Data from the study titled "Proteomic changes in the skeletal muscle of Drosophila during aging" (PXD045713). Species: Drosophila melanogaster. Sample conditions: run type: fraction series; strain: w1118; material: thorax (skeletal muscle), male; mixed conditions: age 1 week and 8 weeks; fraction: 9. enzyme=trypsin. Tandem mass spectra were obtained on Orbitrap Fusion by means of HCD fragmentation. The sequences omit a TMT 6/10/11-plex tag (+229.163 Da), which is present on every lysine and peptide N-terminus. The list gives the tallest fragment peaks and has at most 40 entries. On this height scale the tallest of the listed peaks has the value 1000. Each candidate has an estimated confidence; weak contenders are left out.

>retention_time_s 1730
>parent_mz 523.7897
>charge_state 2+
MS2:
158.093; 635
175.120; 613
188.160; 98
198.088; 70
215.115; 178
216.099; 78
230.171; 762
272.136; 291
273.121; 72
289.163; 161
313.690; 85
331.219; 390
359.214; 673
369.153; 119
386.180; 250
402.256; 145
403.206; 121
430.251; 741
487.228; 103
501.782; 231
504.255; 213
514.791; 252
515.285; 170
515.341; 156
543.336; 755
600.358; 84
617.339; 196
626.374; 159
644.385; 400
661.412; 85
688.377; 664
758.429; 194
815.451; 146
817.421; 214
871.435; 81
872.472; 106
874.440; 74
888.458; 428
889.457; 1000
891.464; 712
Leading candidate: EALTNGGR
Match confidence: probable
Runners-up: n/a
PTMs: only the fixed ones
Molecular formula: C40[13C]4H76N13[15N]O15
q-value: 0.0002
Ion assignments:
158.093 → y1-17
175.120 → y1
198.088 → TN-18 internal
215.115 → y2-17
216.099 → TN internal
230.171 → cleaved tag
272.136 → y3-17
273.121 → TNG internal
289.163 → y3
331.219 → a1
359.214 → b1
386.180 → y4-17
402.256 → a2
403.206 → y4
430.251 → b2
487.228 → y5-17
504.255 → y5
514.791 → p-18(2+)
515.285 → p-17(2+)
515.341 → a3
543.336 → b3
617.339 → y6
626.374 → b4-18
644.385 → b4
688.377 → y7
758.429 → b5
815.451 → b6
872.472 → b7